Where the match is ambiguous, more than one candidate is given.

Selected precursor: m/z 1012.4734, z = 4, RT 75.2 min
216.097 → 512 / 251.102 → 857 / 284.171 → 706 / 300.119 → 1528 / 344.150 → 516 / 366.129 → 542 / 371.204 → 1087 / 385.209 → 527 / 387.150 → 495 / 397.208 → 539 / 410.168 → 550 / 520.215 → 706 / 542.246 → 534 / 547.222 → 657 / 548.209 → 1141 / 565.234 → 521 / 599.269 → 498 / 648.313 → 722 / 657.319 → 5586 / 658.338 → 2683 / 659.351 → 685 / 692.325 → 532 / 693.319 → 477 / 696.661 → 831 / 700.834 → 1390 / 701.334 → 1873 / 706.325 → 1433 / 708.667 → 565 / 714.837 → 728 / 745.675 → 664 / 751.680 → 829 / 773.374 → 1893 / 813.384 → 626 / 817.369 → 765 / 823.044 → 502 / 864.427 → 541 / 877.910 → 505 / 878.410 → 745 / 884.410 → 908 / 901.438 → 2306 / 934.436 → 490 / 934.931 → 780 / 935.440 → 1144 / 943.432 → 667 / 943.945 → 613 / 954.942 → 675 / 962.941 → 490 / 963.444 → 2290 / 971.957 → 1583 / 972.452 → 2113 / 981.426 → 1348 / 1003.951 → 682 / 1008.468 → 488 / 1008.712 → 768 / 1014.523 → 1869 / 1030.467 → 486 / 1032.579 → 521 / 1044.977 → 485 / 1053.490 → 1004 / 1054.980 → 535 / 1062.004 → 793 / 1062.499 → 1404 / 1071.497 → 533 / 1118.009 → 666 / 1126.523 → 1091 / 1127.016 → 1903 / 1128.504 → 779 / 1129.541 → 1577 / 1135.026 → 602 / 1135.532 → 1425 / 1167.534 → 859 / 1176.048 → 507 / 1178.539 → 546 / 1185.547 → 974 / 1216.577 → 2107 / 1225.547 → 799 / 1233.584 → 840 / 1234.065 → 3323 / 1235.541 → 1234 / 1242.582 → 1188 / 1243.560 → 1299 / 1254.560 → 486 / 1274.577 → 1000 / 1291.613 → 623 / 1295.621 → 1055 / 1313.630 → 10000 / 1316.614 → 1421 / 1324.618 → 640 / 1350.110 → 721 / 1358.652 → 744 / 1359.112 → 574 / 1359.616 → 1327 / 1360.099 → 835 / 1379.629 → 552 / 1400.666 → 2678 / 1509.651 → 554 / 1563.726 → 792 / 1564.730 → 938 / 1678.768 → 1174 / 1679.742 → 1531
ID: QSPDHPTVGAGMLHITENGPTEVDYSPSDIQDSSLSHK (99%)
Calculated mass: 4045.8600 Da | Error: +1.1 ppm | Matched intensity: 70% | Source protein: Microtubule-associated protein 1B (Map1b, P15205) | Residues: 1658-1695 | Neutral mass: 4045.864 Da
Fragment matches: [(1313.630, "y12"), (657.319, "y12++"), (1234.065, "b24-NH3++"), (1400.666, "y13"), (901.438, "y8"), (963.444, "b19-NH3++"), (972.452, "b10-H2O"), (1216.577, "y11"), (1127.016, "b22-NH3++"), (773.374, "y7"), (701.334, "y13++ isotope"), (1014.523, "y9"), (971.957, "b19++"), (1129.541, "y10"), (300.119, "internal-SPD"), (706.325, "b14-NH3++"), (1135.532, "b22++"), (1062.499, "y30+++"), (700.834, "y13++"), (1359.616, "b26-NH3++ isotope"), (1242.582, "b24++"), (1678.768, "y15"), (935.440, "b18-NH3++ isotope"), (548.209, "b5-NH3"), (1126.523, "b22-H2O++"), (371.204, "y3"), (1295.621, "y12-H2O"), (1274.577, "b13-NH3"), (1564.730, "y29++"), (884.410, "y8-NH3"), (251.102, "internal-YS"), (1233.584, "b24-H2O++"), (1062.004, "b21-H2O++"), (1563.726, "y14"), (934.931, "b18-NH3++"), (878.410, "b17-NH3++ isotope"), (714.837, "b14++"), (648.313, "b19+++"), (284.171, "y2"), (943.432, "b18++"), (547.222, "b5-H2O"), (813.384, "b16-NH3++"), (1291.613, "b13"), (1359.112, "b26-NH3++"), (410.168, "b4-H2O"), (1178.539, "b12"), (366.129, "internal-DYS"), (542.246, "internal-PTEVD"), (692.325, "y13-NH3++"), (565.234, "b5"), (216.097, "b2"), (1176.048, "b23-H2O++"), (877.910, "b17-NH3++"), (387.150, "internal-SPSD"), (934.436, "b18-H2O++"), (962.941, "b19-H2O++"), (1030.467, "b11-NH3")]

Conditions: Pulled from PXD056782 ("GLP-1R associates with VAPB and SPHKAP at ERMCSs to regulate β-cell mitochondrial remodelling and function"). Sample species: Rattus norvegicus. Digest: trypsin. Instrument = Q Exactive; fragmentation = HCD.